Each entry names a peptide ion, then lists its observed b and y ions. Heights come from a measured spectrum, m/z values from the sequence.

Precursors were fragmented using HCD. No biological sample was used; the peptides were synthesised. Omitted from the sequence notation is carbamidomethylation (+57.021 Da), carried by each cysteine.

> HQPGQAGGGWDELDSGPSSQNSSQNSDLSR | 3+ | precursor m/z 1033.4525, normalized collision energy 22
175.119	22	y1
262.151	46	y2
266.125	42	b2
375.235	19	y3
420.199	4	b4
488.723	2	b10(2+)
490.262	21	y4
546.236	6	b11(2+)
548.258	19	b5
554.255	3	y10(2+)
577.294	31	y5
610.758	24	b12(2+)
618.284	7	y11(2+)
619.295	26	b6
661.800	11	y12(2+)
667.300	21	b13(2+)
676.316	11	b7
691.337	41	y6
705.316	1	y13(2+)
724.813	15	b14(2+)
733.338	9	b8
753.843	100	y14(2+)
768.329	16	b15(2+)
782.353	79	y15(2+)
790.359	10	b9
796.840	17	b16(2+)
819.396	22	y7
825.869	52	y16(2+)
845.366	6	b17(2+)
883.383	24	y17(2+)
888.882	13	b18(2+)
906.428	41	y8
932.398	8	b19(2+)
939.925	15	y18(2+)
976.438	25	b10
993.460	44	y9
996.428	16	b20(2+)
1004.446	6	y19(2+)
1053.449	21	b21(2+)
1061.960	6	y20(2+)
1091.465	16	b11
1096.965	16	b22(2+)
1107.503	46	y10
1140.481	3	b23(2+)
1183.510	5	y22(2+)
1204.510	5	b24(2+)
1212.021	2	y23(2+)
1220.508	22	b12
1235.561	20	y11
1240.531	6	y24(2+)
1261.532	5	b25(2+)
1276.050	5	y25(2+)
1305.048	4	b26(2+)
1322.593	18	y12
1333.592	26	b13
1362.561	2	b27(2+)
1409.625	5	y13
1417.116	8	y28(2+)
1419.103	4	b28(2+)
1448.619	22	b14
1462.619	2	b29(2+)
1506.678	17	y14
1535.651	21	b15
1563.699	8	y15
1592.672	24	b16
1650.731	5	y16
1765.758	7	y17

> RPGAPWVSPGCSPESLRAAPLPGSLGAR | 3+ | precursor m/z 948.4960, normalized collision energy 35
175.119	27	y1
240.140	2	b5(2+)
246.156	2	y2
254.161	4	b2
303.178	3	y3
329.188	2	y7(2+)
382.220	7	b4
416.262	2	y4
426.230	3	b8(2+)
503.294	2	y5
505.293	1	y11(2+)
560.315	2	y6
583.344	2	y12(2+)
639.886	3	y13(2+)
657.368	19	y7
665.352	6	b6
683.402	16	y14(2+)
764.420	10	b7
770.452	1	y8
796.449	5	y16(2+)
839.965	2	y17(2+)
851.452	15	b8
867.505	34	y9
917.954	7	b17(2+)
938.542	15	y10
948.491	100	y19(2+)
948.505	100	b9
953.473	3	b18(2+)
988.992	4	b19(2+)
997.018	9	y20(2+)
1005.526	3	b10
1009.579	17	y11
1040.534	8	y21(2+)
1090.068	5	y22(2+)
1094.060	8	b21(2+)
1165.557	3	b11
1183.108	2	y23(2+)
1214.613	4	b24(2+)
1231.634	7	y24(2+)
1252.589	7	b12
1267.153	1	y25(2+)
1271.155	2	b25(2+)
1295.663	2	y26(2+)
1299.666	2	b26(2+)
1335.184	1	b27(2+)
1344.190	8	y27(2+)
1478.685	4	b14

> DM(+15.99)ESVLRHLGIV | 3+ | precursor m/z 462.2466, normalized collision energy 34
118.086	100	y1
231.170	20	y2
263.070	27	b2
288.192	2	y3
392.112	10	b3
424.203	2	b7(2+)
453.798	3	y8(2+)
479.144	3	b4
492.732	37	b8(2+)
497.314	35	y9(2+)
538.335	3	y5
549.274	12	b9(2+)
561.835	37	y10(2+)
577.785	90	b10(2+)
634.327	6	b11(2+)
635.353	6	y11(2+)
694.436	8	y6
807.520	6	y7
847.398	8	b7
984.457	10	b8

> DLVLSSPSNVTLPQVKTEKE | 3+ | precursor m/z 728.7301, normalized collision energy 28
148.060	100	y1
229.118	91	b2
276.155	18	y2
328.187	68	b3
441.271	9	b4
528.303	11	b5
634.341	12	y5
712.388	17	b7
785.428	94	y14(2+)
799.420	14	b8
828.944	29	y15(2+)
872.460	71	y16(2+)
929.002	81	y17(2+)
958.520	40	y8
978.536	26	y18(2+)
1172.652	18	y10

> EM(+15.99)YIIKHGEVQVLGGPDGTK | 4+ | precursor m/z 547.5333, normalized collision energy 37
147.113	15	y1
248.160	6	y2
259.134	11	y5(2+)
277.085	16	b2
305.182	25	y3
406.206	2	b10(3+)
420.209	7	y4
440.149	6	b3
517.262	15	y5
553.233	4	b4
559.271	6	b9(2+)
574.283	16	y6
600.317	5	y12(2+)
608.805	9	b10(2+)
628.828	2	y13(2+)
631.305	100	y7
672.834	5	b11(2+)
722.369	5	b12(2+)
744.389	18	y8
1070.584	3	y11

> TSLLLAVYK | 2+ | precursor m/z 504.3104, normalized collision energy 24
147.113	5	y1
189.087	56	b2
302.171	21	b3
310.176	14	y2
353.729	1	y6(2+)
409.245	7	y3
410.271	14	y7(2+)
415.255	13	b4
453.787	2	y8(2+)
480.282	26	y4
528.339	3	b5
593.366	70	y5
599.376	2	b6
698.445	2	b7
706.450	93	y6
819.534	100	y7
906.566	21	y8

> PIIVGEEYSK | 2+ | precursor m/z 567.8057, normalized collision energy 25
147.113	4	y1
211.144	80	b2
234.145	4	y2
324.228	42	b3
397.208	5	y3
423.297	14	b4
462.737	2	y8(2+)
480.318	2	b5
519.279	1	y9(2+)
526.251	5	y4
609.361	2	b6
655.293	3	y5
712.315	48	y6
738.403	2	b7
811.383	57	y7
924.467	100	y8
988.499	2	b9
1037.551	12	y9

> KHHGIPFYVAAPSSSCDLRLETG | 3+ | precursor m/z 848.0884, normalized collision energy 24
177.087	6	y2
266.161	2	b2
482.232	1	y8(2+)
490.759	13	b8(2+)
540.293	25	b9(2+)
573.326	6	b5
575.315	4	y5
575.811	46	b10(2+)
611.330	100	b11(2+)
659.856	5	b12(2+)
661.306	66	y12(2+)
688.399	4	y6
696.825	19	y13(2+)
703.372	3	b13(2+)
732.343	3	y14(2+)
746.888	3	b14(2+)
781.878	2	y15(2+)
790.404	3	b15(2+)
963.456	3	y8
980.510	4	b8
984.475	3	b18(2+)
985.470	4	y18(2+)
1050.488	7	y9
1062.526	3	b19(2+)
1079.578	4	b9
1119.068	2	b20(2+)
1137.521	4	y10
1150.616	7	b10
1183.589	5	b21(2+)
1221.653	20	b11
1224.552	5	y11
1321.605	40	y12
1392.642	5	y13
1463.679	2	y14

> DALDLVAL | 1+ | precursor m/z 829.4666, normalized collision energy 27
187.071	7	b2
203.139	2	y2
300.155	15	b3
302.207	2	y3
415.182	79	b4
415.292	3	y4
528.266	100	b5
627.335	64	b6
643.403	1	y6
698.372	27	b7